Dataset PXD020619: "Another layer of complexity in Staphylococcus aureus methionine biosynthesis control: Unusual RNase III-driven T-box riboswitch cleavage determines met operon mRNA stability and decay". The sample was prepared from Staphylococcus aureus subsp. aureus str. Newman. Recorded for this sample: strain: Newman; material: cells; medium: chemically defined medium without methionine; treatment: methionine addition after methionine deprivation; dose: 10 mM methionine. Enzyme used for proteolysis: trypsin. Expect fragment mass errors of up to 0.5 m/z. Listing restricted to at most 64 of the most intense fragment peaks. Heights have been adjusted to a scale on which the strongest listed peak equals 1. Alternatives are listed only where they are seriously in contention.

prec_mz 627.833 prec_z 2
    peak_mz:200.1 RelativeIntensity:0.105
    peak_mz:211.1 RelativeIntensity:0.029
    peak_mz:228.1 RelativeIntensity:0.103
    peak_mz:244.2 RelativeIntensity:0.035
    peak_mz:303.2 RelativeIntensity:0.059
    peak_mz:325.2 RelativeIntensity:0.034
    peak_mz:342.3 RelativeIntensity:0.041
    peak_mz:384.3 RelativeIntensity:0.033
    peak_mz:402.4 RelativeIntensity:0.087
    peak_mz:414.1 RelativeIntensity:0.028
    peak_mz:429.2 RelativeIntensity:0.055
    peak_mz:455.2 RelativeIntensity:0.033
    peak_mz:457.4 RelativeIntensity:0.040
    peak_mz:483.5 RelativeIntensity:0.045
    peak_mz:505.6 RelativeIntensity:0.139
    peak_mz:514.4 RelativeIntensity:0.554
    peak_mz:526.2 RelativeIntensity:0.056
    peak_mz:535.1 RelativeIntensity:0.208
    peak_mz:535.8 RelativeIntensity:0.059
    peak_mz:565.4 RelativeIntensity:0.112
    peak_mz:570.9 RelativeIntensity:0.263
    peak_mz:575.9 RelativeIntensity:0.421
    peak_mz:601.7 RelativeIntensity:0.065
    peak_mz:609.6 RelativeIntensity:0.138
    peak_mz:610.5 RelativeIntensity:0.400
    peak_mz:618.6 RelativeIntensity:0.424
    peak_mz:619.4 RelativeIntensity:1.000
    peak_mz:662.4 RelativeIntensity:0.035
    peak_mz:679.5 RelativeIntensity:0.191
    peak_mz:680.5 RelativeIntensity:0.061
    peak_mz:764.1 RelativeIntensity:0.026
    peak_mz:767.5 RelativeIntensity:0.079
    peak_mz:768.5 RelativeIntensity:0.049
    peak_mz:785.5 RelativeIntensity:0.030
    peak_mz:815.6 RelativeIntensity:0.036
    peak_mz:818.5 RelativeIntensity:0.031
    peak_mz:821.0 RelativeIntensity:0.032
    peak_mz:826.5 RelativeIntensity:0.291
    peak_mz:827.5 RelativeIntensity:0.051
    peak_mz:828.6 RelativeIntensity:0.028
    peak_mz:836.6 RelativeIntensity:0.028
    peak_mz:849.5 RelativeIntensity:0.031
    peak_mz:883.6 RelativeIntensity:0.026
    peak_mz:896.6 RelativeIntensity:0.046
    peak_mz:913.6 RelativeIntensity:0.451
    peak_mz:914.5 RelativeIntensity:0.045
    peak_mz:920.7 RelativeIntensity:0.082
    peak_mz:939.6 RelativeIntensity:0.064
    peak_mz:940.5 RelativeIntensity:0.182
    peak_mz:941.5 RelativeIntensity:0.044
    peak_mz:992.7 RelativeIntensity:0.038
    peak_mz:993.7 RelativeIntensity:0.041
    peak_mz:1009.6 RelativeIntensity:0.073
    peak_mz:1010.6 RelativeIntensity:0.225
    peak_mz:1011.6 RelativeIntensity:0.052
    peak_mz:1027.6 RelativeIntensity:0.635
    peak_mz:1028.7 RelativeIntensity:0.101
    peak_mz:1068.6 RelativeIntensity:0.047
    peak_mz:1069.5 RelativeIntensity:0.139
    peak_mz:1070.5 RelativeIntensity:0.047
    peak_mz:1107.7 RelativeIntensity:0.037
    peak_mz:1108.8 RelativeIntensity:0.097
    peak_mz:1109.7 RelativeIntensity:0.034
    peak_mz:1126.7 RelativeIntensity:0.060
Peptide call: NLNSFNYVRK
Estimated confidence: 99%
Modifications: none
Theoretical neutral mass: 1253.6517 Da
Matched intensity: 53%
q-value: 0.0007
Protein: Aspartyl/glutamyl-tRNA(Asn/Gln) amidotransferase subunit B (gatB, A6QIC7)
Residues: 213-222
Organism: Staphylococcus aureus
Measured neutral mass: 1253.651 Da
Order taken from the database: none
Explained peaks:
    peak_mz:200.1 RelativeIntensity:0.105 ion:a2
    peak_mz:211.1 RelativeIntensity:0.029 ion:b2-NH3
    peak_mz:228.1 RelativeIntensity:0.103 ion:b2
    peak_mz:244.2 RelativeIntensity:0.035 ion:?
    peak_mz:303.2 RelativeIntensity:0.059 ion:y2
    peak_mz:325.2 RelativeIntensity:0.034 ion:b3-NH3
    peak_mz:342.3 RelativeIntensity:0.041 ion:b3
    peak_mz:384.3 RelativeIntensity:0.033 ion:y3-H2O
    peak_mz:402.4 RelativeIntensity:0.087 ion:y3
    peak_mz:414.1 RelativeIntensity:0.028 ion:?
    peak_mz:429.2 RelativeIntensity:0.055 ion:b4
    peak_mz:455.2 RelativeIntensity:0.033 ion:?
    peak_mz:457.4 RelativeIntensity:0.040 ion:y7++
    peak_mz:483.5 RelativeIntensity:0.045 ion:?
    peak_mz:505.6 RelativeIntensity:0.139 ion:?
    peak_mz:514.4 RelativeIntensity:0.554 ion:y8++
    peak_mz:526.2 RelativeIntensity:0.056 ion:?
    peak_mz:535.1 RelativeIntensity:0.208 ion:?
    peak_mz:535.8 RelativeIntensity:0.059 ion:?
    peak_mz:565.4 RelativeIntensity:0.112 ion:y4
    peak_mz:570.9 RelativeIntensity:0.263 ion:y9++
    peak_mz:575.9 RelativeIntensity:0.421 ion:?
    peak_mz:601.7 RelativeIntensity:0.065 ion:?
    peak_mz:609.6 RelativeIntensity:0.138 ion:?
    peak_mz:610.5 RelativeIntensity:0.400 ion:?
    peak_mz:618.6 RelativeIntensity:0.424 ion:precursor-H2O++
    peak_mz:619.4 RelativeIntensity:1.000 ion:?
    peak_mz:662.4 RelativeIntensity:0.035 ion:?
    peak_mz:679.5 RelativeIntensity:0.191 ion:y5
    peak_mz:680.5 RelativeIntensity:0.061 ion:y5 13C
    peak_mz:764.1 RelativeIntensity:0.026 ion:?
    peak_mz:767.5 RelativeIntensity:0.079 ion:?
    peak_mz:768.5 RelativeIntensity:0.049 ion:?
    peak_mz:785.5 RelativeIntensity:0.030 ion:?
    peak_mz:815.6 RelativeIntensity:0.036 ion:?
    peak_mz:818.5 RelativeIntensity:0.031 ion:?
    peak_mz:821.0 RelativeIntensity:0.032 ion:?
    peak_mz:826.5 RelativeIntensity:0.291 ion:y6
    peak_mz:827.5 RelativeIntensity:0.051 ion:y6 13C
    peak_mz:828.6 RelativeIntensity:0.028 ion:?
    peak_mz:836.6 RelativeIntensity:0.028 ion:?
    peak_mz:849.5 RelativeIntensity:0.031 ion:?
    peak_mz:883.6 RelativeIntensity:0.026 ion:?
    peak_mz:896.6 RelativeIntensity:0.046 ion:y7-NH3
    peak_mz:913.6 RelativeIntensity:0.451 ion:y7
    peak_mz:914.5 RelativeIntensity:0.045 ion:y7 13C
    peak_mz:920.7 RelativeIntensity:0.082 ion:?
    peak_mz:939.6 RelativeIntensity:0.064 ion:?
    peak_mz:940.5 RelativeIntensity:0.182 ion:?
    peak_mz:941.5 RelativeIntensity:0.044 ion:?
    peak_mz:992.7 RelativeIntensity:0.038 ion:?
    peak_mz:993.7 RelativeIntensity:0.041 ion:?
    peak_mz:1009.6 RelativeIntensity:0.073 ion:y8-H2O
    peak_mz:1010.6 RelativeIntensity:0.225 ion:y8-NH3
    peak_mz:1011.6 RelativeIntensity:0.052 ion:y8-NH3 13C
    peak_mz:1027.6 RelativeIntensity:0.635 ion:y8
    peak_mz:1028.7 RelativeIntensity:0.101 ion:y8 13C
    peak_mz:1068.6 RelativeIntensity:0.047 ion:?
    peak_mz:1069.5 RelativeIntensity:0.139 ion:?
    peak_mz:1070.5 RelativeIntensity:0.047 ion:?
    peak_mz:1107.7 RelativeIntensity:0.037 ion:?
    peak_mz:1108.8 RelativeIntensity:0.097 ion:b9
    peak_mz:1109.7 RelativeIntensity:0.034 ion:b9 13C
    peak_mz:1126.7 RelativeIntensity:0.060 ion:?